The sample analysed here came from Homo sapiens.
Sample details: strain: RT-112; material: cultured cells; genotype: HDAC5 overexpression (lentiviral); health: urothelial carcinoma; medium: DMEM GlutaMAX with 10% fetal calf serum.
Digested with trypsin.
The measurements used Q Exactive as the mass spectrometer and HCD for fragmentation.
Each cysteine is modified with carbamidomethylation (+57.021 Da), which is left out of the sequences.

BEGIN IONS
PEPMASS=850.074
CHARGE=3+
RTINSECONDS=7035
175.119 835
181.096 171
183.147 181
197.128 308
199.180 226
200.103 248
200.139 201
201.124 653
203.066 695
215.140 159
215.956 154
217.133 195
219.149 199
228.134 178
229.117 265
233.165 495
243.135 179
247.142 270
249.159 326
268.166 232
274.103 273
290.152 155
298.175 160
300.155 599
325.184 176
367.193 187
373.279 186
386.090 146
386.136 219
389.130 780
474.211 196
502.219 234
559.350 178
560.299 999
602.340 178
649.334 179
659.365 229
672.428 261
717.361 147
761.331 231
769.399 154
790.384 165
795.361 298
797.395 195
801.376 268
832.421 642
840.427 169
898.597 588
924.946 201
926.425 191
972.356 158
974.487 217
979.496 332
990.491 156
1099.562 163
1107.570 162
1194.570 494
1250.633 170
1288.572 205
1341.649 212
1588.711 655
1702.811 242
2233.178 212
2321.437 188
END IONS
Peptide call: SDADLVVFLSCFSQFTEQGNKR
How sure: very high
Alternative assignments: -
Modified residues: only the fixed ones | Theoretical neutral mass: 2547.2064 Da | Share of listed intensity explained: 36% | Backbone bonds with an ion: 14 of 21 | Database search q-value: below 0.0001 | Protein: 2'-5'-oligoadenylate synthase 3 (OAS3, Q9Y6K5) | Organism: Homo sapiens | Measured neutral mass: 2547.200 Da
Ions assigned: 175.119 is y1, 203.066 is b2, 274.103 is b3, 300.155 is ADL internal, 389.130 is b4, 502.219 is b5, 602.340 is y5, 832.421 is y7, 924.946 is y15++, 974.487 is y16++, 979.496 is y8, 1107.570 is y9, 1194.570 is y10, 1341.649 is y11, 1588.711 is y13